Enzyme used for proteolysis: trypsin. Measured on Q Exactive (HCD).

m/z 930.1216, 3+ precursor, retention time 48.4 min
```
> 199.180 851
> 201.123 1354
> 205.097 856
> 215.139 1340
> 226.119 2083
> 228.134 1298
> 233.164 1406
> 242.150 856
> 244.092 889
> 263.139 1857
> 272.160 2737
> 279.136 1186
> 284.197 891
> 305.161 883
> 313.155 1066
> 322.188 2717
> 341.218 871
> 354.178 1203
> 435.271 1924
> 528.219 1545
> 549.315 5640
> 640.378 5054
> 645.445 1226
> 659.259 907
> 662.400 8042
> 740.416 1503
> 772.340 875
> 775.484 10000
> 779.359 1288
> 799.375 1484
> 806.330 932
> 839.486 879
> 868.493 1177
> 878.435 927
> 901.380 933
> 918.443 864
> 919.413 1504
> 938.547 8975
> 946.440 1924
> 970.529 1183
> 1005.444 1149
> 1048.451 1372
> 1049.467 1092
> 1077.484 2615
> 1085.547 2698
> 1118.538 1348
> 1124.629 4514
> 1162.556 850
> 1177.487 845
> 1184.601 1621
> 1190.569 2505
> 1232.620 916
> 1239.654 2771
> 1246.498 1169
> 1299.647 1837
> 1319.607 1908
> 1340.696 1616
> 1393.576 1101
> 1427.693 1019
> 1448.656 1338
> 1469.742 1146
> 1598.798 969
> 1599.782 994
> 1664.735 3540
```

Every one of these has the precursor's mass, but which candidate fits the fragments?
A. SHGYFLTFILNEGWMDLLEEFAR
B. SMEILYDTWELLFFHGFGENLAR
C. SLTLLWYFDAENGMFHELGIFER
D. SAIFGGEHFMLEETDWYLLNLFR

D = SAIFGGEHFMLEETDWYLLNLFR. Looking at matched b and y ions, we get 1 for A, 0 for B, 2 for C and 19 for D.

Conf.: 98%
Interpreted peaks:
mz,ion
228.134,int LN
244.092,int GGE
272.160,b_3
305.161,y_2-NH3
322.188,y_2
341.218,int LLN
435.271,y_3
549.315,y_4
662.400,y_5
775.484,y_6
799.375,b_8
918.443,a_9
938.547,y_7
946.440,b_9
1077.484,b_10
1124.629,y_8
1190.569,b_11
1239.654,y_9
1319.607,b_12
1340.696,y_10
1448.656,b_13
1469.742,y_11
1598.798,y_12
1664.735,b_15
Likely co-fragmented peptide: FGVEQDVDMVFASFIR, 2+, precursor 930.45. Ions: b_2 205.097, y_6 740.416, y_9 1085.547, y_11 1299.647, y_12 1427.693